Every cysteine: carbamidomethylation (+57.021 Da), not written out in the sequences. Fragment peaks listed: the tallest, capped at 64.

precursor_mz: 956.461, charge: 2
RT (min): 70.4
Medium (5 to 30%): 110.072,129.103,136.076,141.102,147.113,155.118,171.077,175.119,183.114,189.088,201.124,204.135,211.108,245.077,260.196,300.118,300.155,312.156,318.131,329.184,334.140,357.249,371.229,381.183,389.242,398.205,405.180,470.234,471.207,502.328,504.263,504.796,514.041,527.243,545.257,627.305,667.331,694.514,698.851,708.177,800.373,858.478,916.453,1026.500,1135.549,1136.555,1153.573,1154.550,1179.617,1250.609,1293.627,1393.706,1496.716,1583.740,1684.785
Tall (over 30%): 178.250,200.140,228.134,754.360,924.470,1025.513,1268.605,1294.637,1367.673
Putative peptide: NITSEVDQTGLSYDELK
Est. probability: 99%
Alternative assignments: none found
PTMs: none
Molecular formula: C81H130N20O33
Calculated monoisotopic mass: 1910.9109 Da
Intensity explained: 68%
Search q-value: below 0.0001
Observed mass: 1910.907 Da
Stretches of unproven order: N1-I2, G10-L11
Fragment annotation: 147.11 (y1) | 260.20 (y2) | 389.24 (y3) | 504.26 (y4) | 667.33 (y5) | 754.36 (y6) | 924.47 (y8) | 1025.51 (y9) | 1153.57 (y10) | 1268.61 (y11) | 1367.67 (y12) | 1496.72 (y13) | 1583.74 (y14) | 1684.79 (y15) | 228.13 (b2) | 329.18 (b3) | 545.26 (b5) | 129.10 (y1-H2O) | 371.23 (y3-H2O) | 1135.55 (y10-H2O) | 1136.56 (y10-NH3) | 1250.61 (y11-H2O) | 211.11 (b2-NH3) | 312.16 (b3-NH3) | 398.21 (b4-H2O) | 527.24 (b5-H2O) | 627.31 (b6-NH3) | 200.14 (a2) | 171.08 (TS-H2O internal) | 183.11 (LS-H2O internal) | 189.09 (TS internal) | 201.12 (LS internal) | 245.08 (DE internal) | 300.12 (TSE-H2O internal) | 318.13 (TSE internal) | 136.08 (imm Y)

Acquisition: Species sampled: Moorella thermoacetica ATCC 39073. Sample details: strain: ATCC 39073. Enzyme used for proteolysis: trypsin. Run on Orbitrap Fusion Lumos, fragmented with HCD.